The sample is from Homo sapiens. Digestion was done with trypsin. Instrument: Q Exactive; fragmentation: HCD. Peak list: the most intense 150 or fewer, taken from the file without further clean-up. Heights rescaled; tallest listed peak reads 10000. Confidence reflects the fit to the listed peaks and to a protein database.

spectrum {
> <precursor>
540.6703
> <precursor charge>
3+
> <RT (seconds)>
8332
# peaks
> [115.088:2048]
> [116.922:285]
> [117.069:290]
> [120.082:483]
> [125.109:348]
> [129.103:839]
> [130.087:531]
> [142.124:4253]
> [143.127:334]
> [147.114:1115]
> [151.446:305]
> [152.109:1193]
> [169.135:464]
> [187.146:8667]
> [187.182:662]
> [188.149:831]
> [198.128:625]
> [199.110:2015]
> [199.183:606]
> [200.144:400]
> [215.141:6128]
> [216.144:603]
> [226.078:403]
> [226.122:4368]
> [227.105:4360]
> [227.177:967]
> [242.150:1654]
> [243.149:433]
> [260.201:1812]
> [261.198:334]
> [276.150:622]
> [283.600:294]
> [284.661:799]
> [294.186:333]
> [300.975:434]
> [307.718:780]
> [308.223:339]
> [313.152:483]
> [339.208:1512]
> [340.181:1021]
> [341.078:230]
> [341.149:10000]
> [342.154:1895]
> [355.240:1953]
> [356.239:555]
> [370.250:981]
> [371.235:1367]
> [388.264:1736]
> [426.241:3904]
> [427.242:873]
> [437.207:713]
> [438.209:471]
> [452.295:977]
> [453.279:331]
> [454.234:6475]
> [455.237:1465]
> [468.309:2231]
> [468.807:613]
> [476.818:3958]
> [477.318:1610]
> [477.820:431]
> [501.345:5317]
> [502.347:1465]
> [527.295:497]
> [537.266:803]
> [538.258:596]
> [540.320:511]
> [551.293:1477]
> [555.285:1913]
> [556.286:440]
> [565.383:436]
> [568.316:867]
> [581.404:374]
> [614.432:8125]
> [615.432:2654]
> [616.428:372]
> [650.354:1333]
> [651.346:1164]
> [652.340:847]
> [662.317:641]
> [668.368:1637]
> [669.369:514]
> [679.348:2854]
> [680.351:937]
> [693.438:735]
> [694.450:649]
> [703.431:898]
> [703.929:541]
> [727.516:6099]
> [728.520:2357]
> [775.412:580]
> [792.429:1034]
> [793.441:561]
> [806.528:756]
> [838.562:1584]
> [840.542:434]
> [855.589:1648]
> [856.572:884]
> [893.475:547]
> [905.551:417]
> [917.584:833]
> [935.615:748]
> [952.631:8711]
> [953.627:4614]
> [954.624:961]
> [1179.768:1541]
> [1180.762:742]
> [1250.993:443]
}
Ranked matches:
- ITPENLPQILLQLK - very strong
Modified residues: none
Formula: C75H130N18O21
Monoisotopic mass: 1618.9658 Da
Precursor mass error: +14.4 ppm
Explained intensity: 76%
Bond coverage: 10 of 13
Species: Homo sapiens
Explained peaks:
mz,ion
341.149,internal PEN
952.631,y8
187.146,a2
614.432,y5
454.234,internal PENL
215.141,b2
727.516,y6
501.345,y4
953.627,y8+i
226.122,internal PQ
227.105,internal PE
476.818,y8(2+)
679.348,internal PENLPQ
615.432,y5+i
728.520,y6+i
468.309,y8-NH3(2+)
199.110,internal TP
355.240,internal QIL
555.285,b5
342.154,internal PEN+i
260.201,y2
388.264,y3
668.368,b6
477.318,y8(2+)+i
1179.768,y10
339.208,internal LPQ
455.237,internal PENL+i
502.347,y4+i
371.235,y3-NH3
650.354,b6-H2O
651.346,b6-NH3
147.114,y1
370.250,y3-H2O
452.295,internal LPQI
227.177,internal IL
954.624,y8+2i
680.351,internal PENLPQ+i
703.431,y12(2+)
129.103,y1-H2O
188.149,a2+i
537.266,b5-H2O
307.718,y5(2+)
1180.762,y10+i
693.438,internal PQILLQ
198.128,internal PQ-CO
468.807,y8-NH3(2+)+i
199.183,internal IL-CO
216.144,b2+i
538.258,b5-NH3
893.475,b8
703.929,y12(2+)+i
130.087,y1-NH3
669.369,b6+i
556.286,b5+i
477.820,y8(2+)+2i
294.186,b3-H2O